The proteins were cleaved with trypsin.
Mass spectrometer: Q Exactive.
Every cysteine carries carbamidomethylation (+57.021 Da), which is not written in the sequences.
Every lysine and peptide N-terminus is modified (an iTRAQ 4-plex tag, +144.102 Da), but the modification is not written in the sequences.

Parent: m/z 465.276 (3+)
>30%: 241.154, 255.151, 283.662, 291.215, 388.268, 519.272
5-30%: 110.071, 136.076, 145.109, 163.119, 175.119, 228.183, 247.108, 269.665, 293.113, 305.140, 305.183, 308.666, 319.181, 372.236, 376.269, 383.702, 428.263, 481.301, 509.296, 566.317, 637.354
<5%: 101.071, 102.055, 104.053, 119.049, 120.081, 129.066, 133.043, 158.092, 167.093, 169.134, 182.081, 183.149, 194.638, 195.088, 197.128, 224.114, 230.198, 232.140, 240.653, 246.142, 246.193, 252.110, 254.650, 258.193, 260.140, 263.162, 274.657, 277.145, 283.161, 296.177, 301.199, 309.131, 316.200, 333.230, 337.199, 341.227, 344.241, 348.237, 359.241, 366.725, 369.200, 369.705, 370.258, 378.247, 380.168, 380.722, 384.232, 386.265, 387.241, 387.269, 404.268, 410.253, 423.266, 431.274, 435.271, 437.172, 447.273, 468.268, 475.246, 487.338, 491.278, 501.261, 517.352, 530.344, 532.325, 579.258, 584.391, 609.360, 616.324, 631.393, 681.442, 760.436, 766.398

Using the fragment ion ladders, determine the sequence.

The precursor ion at m/z 465.276 carries charge 3+, so its neutral mass is 1392.806 Da.

y series, reading in from the C-terminus, initial value water plus a proton (19.018):
y1 291.215: +272.197 = K(+144.10)
y2 388.268: +97.053 = P
y3 487.338: +99.070 = V
y4 584.391: +97.053 = P
y5 681.442: +97.051 = P
Last y ion to whole peptide (MH+): 712.37 = a stretch that the mass alone does not identify

b ions read from the N-terminal end; the starting point is a proton (1.007):
b1 258.193: +257.186 = L/I with the terminal +144.10
b2 359.241: +101.048 = T
b3 519.272: +160.031 = C(+57.02)
b4 616.324: +97.052 = P

b 616.324 plus y 681.442 differs from the neutral mass plus two protons by 97.05 = P

The peptide that matches is ITCPPPPVPK, with a calculated mass of 1392.804 Da. The mass differences alone cannot distinguish L from I.

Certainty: 99%
Assignments:
133.043  imm(C(cam))
145.109  intact tag
194.638  y2(2+)
230.198  a1
258.193  b1
291.215  y1
341.227  y5(2+)
359.241  b2
370.258  y2-H2O
388.268  y2
487.338  y3
491.278  a3
501.261  b3-H2O
519.272  b3
584.391  y4
616.324  b4
681.442  y5